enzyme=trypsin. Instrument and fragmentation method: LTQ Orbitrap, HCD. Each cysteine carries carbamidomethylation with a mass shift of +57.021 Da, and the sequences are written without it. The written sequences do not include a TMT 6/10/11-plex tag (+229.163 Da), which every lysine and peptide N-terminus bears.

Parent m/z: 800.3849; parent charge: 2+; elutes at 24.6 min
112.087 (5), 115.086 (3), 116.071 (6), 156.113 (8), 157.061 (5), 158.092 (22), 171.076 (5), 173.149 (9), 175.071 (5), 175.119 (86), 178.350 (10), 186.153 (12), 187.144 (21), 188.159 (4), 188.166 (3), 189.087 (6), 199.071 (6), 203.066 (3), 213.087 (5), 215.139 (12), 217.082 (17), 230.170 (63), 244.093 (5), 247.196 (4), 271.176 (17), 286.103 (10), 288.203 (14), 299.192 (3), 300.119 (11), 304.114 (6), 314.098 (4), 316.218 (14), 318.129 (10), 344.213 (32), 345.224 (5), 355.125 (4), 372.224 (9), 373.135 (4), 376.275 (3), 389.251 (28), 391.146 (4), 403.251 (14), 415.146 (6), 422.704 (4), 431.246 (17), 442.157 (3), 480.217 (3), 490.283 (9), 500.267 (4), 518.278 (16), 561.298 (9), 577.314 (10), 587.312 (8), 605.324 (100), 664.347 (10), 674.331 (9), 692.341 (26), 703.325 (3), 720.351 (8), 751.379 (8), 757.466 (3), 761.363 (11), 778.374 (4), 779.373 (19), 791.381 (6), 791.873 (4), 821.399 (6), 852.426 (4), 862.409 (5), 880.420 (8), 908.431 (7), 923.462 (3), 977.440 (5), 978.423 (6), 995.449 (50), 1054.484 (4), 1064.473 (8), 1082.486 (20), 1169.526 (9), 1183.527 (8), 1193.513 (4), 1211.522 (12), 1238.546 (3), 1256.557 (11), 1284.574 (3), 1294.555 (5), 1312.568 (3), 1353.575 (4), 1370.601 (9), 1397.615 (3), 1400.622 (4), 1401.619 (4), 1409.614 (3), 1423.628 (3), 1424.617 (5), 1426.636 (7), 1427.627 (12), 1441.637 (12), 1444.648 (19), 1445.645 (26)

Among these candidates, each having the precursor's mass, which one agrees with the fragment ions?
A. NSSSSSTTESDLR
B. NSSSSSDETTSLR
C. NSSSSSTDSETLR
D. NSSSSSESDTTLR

C, that is, NSSSSSTDSETLR.

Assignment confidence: high
Fragment matches: 112.087 = imm. R-NH3 | 157.061 = SS-H2O internal | 158.092 = y1-NH3 | 171.076 = ST-H2O internal | 175.071 = SS internal | 175.119 = y1 | 187.144 = TL-CO internal | 189.087 = ST internal | 199.071 = TD-H2O internal | 203.066 = DS internal | 215.139 = TL internal | 217.082 = TD internal | 230.170 = whole tag | 271.176 = y2-NH3 | 286.103 = STD-H2O internal | 288.203 = y2 | 300.119 = SET-H2O internal | 304.114 = STD internal | 316.218 = a1 | 318.129 = SET internal | 344.213 = b1 | 372.224 = y3-NH3 | 389.251 = y3 | 391.146 = SSTD internal | 403.251 = a2 | 431.246 = b2 | 490.283 = a3 | 500.267 = b3-H2O | 518.278 = b3 | 587.312 = y5-H2O | 605.324 = y5 | 664.347 = a5 | 674.331 = b5-H2O | 692.341 = b5 | 703.325 = y6-NH3 | 720.351 = y6 | 751.379 = a6 | 761.363 = b6-H2O | 779.373 = b6 | 791.381 = parent-H2O²⁺ | 791.873 = parent-NH3²⁺ | 821.399 = y7 | 852.426 = a7 | 862.409 = b7-H2O | 880.420 = b7 | 908.431 = y8 | 977.440 = b8-H2O | 978.423 = b8-NH3 | 995.449 = b8 | 1054.484 = a9 | 1064.473 = b9-H2O | 1082.486 = b9 | 1169.526 = y11 | 1183.527 = a10 | 1193.513 = b10-H2O | 1211.522 = b10 | 1238.546 = y12-H2O | 1256.557 = y12 | 1284.574 = a11 | 1294.555 = b11-H2O | 1312.568 = b11